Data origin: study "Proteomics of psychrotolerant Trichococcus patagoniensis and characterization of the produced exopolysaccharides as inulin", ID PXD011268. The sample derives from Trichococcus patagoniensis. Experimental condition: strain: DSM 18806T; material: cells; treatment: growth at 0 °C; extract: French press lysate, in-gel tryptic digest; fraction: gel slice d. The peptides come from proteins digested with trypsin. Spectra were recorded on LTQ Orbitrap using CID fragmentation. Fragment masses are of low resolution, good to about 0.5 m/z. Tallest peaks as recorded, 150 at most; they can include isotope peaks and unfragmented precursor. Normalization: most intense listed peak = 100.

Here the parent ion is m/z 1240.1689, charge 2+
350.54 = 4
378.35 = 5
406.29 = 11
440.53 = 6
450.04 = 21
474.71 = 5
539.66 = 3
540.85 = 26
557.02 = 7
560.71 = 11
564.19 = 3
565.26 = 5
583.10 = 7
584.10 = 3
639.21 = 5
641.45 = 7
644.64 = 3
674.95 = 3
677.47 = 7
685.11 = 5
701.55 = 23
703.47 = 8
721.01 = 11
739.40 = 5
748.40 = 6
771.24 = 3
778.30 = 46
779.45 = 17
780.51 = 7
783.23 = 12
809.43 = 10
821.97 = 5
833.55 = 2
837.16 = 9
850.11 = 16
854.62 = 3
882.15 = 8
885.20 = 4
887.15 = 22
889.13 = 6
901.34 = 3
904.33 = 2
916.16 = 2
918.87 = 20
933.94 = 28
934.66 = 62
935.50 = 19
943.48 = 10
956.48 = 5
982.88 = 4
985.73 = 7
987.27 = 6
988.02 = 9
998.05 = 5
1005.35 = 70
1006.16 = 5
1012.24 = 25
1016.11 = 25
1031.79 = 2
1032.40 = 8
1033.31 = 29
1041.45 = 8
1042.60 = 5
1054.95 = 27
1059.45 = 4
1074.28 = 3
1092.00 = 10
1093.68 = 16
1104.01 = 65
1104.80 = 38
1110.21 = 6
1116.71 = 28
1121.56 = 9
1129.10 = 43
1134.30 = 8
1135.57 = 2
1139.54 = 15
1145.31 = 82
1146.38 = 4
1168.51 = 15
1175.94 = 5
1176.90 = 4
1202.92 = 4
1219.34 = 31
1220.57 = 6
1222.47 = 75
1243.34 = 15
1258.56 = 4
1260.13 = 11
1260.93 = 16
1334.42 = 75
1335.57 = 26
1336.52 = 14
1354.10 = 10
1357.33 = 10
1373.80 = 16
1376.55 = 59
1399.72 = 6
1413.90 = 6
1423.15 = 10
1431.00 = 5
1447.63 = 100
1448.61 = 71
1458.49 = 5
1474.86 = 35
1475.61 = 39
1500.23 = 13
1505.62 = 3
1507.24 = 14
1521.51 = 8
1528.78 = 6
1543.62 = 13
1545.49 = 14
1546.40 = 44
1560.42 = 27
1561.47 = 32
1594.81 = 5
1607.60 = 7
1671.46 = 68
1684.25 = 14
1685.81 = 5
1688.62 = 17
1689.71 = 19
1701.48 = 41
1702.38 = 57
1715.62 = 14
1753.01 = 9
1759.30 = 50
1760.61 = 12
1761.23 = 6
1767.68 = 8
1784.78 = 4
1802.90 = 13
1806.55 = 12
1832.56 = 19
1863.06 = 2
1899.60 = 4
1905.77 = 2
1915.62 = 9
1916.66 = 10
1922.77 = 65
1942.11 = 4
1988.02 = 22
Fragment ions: {"406.29": "y4", "557.02": "b5", "564.19": "y6", "778.30": "y8", "779.45": "y8 M+1", "901.34": "b8-18", "934.66": "y10", "935.50": "y10 M+1", "1005.35": "y11", "1006.16": "y11 M+1", "1032.40": "b9", "1116.71": "b22^2+", "1139.54": "y22^2+", "1145.31": "b10", "1146.38": "b10 M+1", "1219.34": "y13", "1243.34": "b11-17", "1334.42": "y14", "1335.57": "y14 M+1", "1447.63": "y15", "1448.61": "y15 M+1", "1543.62": "y16-17", "1545.49": "b14", "1688.62": "y17", "1689.71": "y17 M+1", "1701.48": "b16", "1784.78": "b17-18", "1802.90": "b17", "1905.77": "y19-17", "1922.77": "y19"}
Interpretation: SNKNIYAQLIDDVAGVTLASASTK [0.99]
Molecular formula: C107H179N29O38
Calculated mass: 2478.2966 Da
Cleavages seen: 13 of 23
Taxon: Trichococcus patagoniensis
Stretches of unproven order: S1-N2, K3-I5, Y6-A7, Q8-L9, D12-V13, G15-V16, A19-S20, A21-S22, T23-K24